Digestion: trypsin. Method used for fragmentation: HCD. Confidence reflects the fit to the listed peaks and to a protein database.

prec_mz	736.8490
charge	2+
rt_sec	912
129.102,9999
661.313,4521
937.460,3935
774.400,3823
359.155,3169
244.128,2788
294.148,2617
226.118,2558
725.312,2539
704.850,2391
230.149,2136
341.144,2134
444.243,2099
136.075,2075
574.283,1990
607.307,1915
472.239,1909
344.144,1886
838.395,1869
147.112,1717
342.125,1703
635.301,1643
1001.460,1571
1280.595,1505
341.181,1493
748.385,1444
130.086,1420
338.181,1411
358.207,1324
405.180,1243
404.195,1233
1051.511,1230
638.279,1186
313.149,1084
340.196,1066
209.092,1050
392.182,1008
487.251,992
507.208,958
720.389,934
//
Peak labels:
y1-H2O 129.10
y1-NH3 130.09
immonium Y 136.08
y1 147.11
b2-H2O 226.12
y2-CH4SO 230.15
b2 244.13
y2 294.15
b3-H2O 341.14
b3-NH3 342.13
int. DDL 344.14
y3-CH4SO 358.21
b3 359.16
int. DLY 392.18
y3-H2O 404.20
y3-NH3 405.18
a4 444.24
b4 472.24
y4-CH4SO 487.25
int. DDLY 507.21
y5-CH4SO 574.28
a5 607.31
b5 635.30
y5 638.28
y6-CH4SO 661.31
precursor-CH4SO++ 704.85
a6 720.39
y6 725.31
b6 748.39
y7-CH4SO 774.40
y7 838.40
y8-CH4SO 937.46
y8 1001.46
y11-CH4SO 1280.60
Peptide: KDDLYLSSEQM[+15.9949]K
Est. probability: 0.99
Mods: oxidation on M11 | Monoisotopic mass: 1471.6865 Da | Error: -2.0 ppm | Matched intensity: 91% | Bonds covered: 8 of 11 | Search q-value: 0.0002 | Neutral mass: 1471.683 Da